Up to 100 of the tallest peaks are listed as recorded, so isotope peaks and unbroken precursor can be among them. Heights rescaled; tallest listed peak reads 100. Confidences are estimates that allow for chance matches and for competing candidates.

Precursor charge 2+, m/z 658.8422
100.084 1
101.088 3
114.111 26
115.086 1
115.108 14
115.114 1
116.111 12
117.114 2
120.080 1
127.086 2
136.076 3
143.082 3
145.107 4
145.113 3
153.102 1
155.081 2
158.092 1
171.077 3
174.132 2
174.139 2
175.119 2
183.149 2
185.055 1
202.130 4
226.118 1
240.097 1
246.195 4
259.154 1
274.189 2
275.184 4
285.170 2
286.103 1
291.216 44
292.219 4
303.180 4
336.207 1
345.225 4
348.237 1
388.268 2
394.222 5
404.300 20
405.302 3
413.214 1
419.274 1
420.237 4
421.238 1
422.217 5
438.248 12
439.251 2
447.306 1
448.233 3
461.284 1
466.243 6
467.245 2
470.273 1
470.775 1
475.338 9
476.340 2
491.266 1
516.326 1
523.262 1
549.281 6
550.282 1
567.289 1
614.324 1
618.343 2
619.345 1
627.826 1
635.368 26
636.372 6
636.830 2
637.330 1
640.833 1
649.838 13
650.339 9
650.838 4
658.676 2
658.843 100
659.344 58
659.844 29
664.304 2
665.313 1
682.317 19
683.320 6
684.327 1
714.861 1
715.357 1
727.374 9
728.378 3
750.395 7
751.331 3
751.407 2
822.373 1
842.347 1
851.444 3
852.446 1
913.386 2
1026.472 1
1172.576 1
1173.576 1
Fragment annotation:
114.11  reporter ion
115.11  reporter ion
115.11  reporter ion
116.11  reporter ion
117.11  reporter ion
136.08  imm Y
202.13  b1
274.19  y1-NH3
275.18  a2
285.17  b2-H2O
291.22  y1
292.22  y1 M+1
303.18  b2
404.30  y2
405.30  y2 M+1
438.25  a3
439.25  a3 M+1
448.23  b3-H2O
466.24  b3
467.25  b3 M+1
475.34  y3
476.34  y3 M+1
549.28  b4-H2O
550.28  b4-H2O M+1
567.29  b4
618.34  y4-NH3
619.35  y4-NH3 M+1
635.37  y4
636.37  y4 M+1
649.84  precursor-H2O^2+
650.34  precursor-H2O^2+ M+1
650.84  precursor-H2O^2+ M+2
658.84  precursor^2+
659.34  precursor^2+ M+1
659.84  precursor^2+ M+2
664.30  b5-H2O
665.31  b5-H2O M+1
682.32  b5
683.32  b5 M+1
684.33  b5 M+2
750.40  y5
842.35  b6
851.44  y6
852.45  y6 M+1
913.39  b7
1026.47  b8
Best hit: [iTRAQ4plex]-GTYTDC[Carbamidomethyl]AIK[iTRAQ4plex]
Confidence: confident
Also possible: -
PTMs: an iTRAQ 4-plex tag on the N-terminus, carbamidomethylation on C6 and an iTRAQ 4-plex tag on K9 | Molecular formula: C51[13C]6H93N13[15N]2O18S | Theoretical neutral mass: 1315.6686 Da | Backbone bonds with an ion: 8 of 8 | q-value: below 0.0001 | Protein: Collagen alpha-1(VI) chain (COL6A1, P12109) | Location: 126-134 | Species: Homo sapiens | Stretches of unproven order: none

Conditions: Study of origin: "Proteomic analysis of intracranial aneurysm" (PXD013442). Taxonomy: Homo sapiens. The sample: material: brain vessel tissue; groups in itraq mix: control and three intracranial aneurysm subgroups (pooled). Digest: trypsin. Fragmentation: HCD; instrument: LTQ Orbitrap.